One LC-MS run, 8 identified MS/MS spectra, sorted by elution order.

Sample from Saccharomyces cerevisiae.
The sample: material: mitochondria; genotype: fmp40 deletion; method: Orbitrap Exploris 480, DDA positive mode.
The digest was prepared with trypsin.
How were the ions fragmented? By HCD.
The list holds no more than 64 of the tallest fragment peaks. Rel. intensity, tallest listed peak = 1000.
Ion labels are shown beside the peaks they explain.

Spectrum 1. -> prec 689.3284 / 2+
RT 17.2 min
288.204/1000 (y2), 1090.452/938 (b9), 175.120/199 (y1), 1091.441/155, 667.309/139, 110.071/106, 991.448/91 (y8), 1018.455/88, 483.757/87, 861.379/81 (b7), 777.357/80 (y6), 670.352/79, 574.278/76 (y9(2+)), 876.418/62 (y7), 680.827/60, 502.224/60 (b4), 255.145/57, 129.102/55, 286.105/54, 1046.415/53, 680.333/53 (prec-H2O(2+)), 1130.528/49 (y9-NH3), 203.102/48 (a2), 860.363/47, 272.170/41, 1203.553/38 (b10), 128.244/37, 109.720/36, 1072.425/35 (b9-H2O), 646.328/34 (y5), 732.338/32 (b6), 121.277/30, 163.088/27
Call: TERDVMENDIR (confidence 99%)
Calculated mass: 1376.6354 Da
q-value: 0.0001

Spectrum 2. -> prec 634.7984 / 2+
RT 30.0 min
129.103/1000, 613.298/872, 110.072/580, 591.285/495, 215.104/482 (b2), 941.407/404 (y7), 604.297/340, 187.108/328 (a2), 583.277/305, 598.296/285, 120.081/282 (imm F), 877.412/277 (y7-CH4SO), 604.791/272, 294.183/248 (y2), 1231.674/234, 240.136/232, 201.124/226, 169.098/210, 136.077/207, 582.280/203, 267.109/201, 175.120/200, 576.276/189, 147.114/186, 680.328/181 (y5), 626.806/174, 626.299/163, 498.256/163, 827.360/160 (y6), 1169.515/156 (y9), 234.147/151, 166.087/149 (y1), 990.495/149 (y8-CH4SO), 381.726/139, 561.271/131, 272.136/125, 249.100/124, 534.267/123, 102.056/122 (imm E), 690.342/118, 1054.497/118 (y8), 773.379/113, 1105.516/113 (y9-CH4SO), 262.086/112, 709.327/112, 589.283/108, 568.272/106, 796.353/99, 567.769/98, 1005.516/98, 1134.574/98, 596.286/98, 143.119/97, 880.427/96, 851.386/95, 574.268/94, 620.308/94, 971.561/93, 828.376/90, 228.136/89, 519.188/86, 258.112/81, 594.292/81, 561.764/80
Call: VDINM[Oxidation]EQEKF (confidence 99%)
Calculated mass: 1267.5755 Da
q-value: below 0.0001

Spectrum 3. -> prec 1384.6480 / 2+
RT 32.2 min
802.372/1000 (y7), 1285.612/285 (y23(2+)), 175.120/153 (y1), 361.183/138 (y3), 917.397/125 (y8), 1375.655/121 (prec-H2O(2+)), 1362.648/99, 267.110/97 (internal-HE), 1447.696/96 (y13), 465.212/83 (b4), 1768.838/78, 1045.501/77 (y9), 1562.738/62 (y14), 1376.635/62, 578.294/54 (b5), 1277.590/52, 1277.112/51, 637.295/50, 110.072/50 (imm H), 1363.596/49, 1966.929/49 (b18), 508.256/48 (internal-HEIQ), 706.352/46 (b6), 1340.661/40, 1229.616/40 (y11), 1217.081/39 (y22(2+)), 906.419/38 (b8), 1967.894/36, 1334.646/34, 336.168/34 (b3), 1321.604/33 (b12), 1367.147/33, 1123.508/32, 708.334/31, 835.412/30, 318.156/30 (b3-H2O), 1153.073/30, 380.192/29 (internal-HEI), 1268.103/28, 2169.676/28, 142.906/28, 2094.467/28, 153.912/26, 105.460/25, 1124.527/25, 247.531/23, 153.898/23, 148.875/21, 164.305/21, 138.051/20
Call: TPHEIQEANSVDMSALKDPQTDADR (confidence 99%)
Calculated mass: 2767.2719 Da
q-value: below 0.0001

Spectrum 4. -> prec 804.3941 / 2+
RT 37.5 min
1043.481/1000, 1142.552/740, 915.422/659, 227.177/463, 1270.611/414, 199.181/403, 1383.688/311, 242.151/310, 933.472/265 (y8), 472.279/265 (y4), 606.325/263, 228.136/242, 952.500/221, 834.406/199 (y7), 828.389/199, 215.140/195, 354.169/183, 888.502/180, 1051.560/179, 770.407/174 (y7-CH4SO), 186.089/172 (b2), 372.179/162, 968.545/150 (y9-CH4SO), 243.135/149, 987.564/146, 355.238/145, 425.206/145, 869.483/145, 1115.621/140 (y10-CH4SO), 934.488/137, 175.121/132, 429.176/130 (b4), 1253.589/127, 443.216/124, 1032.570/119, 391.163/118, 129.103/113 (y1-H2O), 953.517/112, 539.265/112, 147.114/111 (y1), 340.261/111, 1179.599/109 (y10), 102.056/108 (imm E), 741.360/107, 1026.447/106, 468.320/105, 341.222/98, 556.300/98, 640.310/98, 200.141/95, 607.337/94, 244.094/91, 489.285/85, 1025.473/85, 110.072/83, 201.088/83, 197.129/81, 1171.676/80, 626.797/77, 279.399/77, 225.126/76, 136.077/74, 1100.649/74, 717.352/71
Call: ANNEFVVTNM[Oxidation]PLDK (confidence 90%)
Calculated mass: 1606.7661 Da
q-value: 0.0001

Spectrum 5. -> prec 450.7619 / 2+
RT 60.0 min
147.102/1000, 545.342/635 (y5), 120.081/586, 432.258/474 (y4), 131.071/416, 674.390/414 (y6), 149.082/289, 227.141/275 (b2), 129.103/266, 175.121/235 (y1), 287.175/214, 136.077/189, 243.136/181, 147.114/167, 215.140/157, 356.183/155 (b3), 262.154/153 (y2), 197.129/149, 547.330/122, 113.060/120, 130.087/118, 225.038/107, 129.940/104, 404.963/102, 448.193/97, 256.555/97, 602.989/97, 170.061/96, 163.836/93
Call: [Acetyl]-AIELGLSR (confidence 99%)
Calculated mass: 899.5076 Da
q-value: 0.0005

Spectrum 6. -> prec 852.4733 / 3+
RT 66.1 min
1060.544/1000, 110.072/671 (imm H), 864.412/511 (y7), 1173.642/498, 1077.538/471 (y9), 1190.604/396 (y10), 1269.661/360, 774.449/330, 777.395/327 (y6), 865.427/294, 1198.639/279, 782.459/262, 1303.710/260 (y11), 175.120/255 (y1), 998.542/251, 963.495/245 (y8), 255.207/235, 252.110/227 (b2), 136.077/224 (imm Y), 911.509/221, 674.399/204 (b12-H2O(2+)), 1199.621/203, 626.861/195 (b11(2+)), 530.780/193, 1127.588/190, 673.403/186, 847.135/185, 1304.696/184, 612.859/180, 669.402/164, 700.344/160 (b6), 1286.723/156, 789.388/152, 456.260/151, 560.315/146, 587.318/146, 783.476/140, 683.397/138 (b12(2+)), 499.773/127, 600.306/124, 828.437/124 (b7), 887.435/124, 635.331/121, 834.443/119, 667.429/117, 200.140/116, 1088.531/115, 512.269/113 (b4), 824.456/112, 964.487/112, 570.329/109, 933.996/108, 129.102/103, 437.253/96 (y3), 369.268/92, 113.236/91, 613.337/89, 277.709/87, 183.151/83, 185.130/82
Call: HNFLTSKPTLILLNVSPQDYVR (confidence 99%)
Calculated mass: 2554.3908 Da
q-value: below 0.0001

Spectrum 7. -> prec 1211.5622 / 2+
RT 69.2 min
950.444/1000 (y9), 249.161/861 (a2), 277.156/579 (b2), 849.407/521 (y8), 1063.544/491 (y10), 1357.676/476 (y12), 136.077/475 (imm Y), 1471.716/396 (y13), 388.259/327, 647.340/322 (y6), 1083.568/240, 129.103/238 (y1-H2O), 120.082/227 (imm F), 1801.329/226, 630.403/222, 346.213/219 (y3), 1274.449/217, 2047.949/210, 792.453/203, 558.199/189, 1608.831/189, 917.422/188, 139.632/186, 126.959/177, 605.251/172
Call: YIVDTNNMNFFITSDSDVQAK (confidence 90%)
Calculated mass: 2421.1158 Da
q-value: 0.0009

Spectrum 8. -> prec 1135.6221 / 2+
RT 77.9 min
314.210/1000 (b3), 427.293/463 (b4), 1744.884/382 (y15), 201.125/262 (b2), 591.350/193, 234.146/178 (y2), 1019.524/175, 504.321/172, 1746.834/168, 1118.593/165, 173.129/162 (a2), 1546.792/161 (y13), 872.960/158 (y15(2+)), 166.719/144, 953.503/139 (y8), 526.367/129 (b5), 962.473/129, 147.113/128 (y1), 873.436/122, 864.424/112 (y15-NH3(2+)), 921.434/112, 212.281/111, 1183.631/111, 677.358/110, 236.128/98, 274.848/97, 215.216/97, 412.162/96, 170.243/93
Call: SIILVPTHELVDQVYETVSK (confidence 90%)
Calculated mass: 2269.2206 Da
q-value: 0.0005